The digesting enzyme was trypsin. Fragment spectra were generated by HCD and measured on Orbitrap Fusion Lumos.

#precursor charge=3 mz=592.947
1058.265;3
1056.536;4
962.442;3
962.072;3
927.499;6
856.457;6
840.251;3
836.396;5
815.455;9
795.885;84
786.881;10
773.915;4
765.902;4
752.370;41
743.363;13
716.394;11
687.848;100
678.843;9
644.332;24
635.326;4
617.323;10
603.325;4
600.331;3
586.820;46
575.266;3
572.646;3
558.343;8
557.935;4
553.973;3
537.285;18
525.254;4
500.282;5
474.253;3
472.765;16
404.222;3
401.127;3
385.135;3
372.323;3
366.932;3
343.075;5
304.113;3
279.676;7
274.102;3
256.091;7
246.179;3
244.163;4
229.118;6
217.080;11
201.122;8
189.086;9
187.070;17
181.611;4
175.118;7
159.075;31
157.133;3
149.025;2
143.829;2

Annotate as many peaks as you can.
159.08 = a2, 175.12 = y1, 187.07 = b2, 189.09 = internal SE-CO, 201.12 = internal SL, 217.08 = internal SE, 229.12 = internal VE, 256.09 = b3-H2O, 274.10 = b3, 279.68 = y4++, 304.11 = internal SES, 385.14 = b4-H2O, 472.77 = y8++, 537.29 = y9++, 558.34 = y4, 586.82 = y10++, 635.33 = y11-H2O++, 644.33 = y11++, 678.84 = y12-H2O++, 687.85 = y12++, 743.36 = y13-H2O++, 752.37 = y13++, 786.88 = y14-H2O++, 795.89 = y14++, 856.46 = y7-NH3, 927.50 = y8-NH3, 1056.54 = y9-NH3

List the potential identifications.
DASESDVEASLDRLNR, probability 99%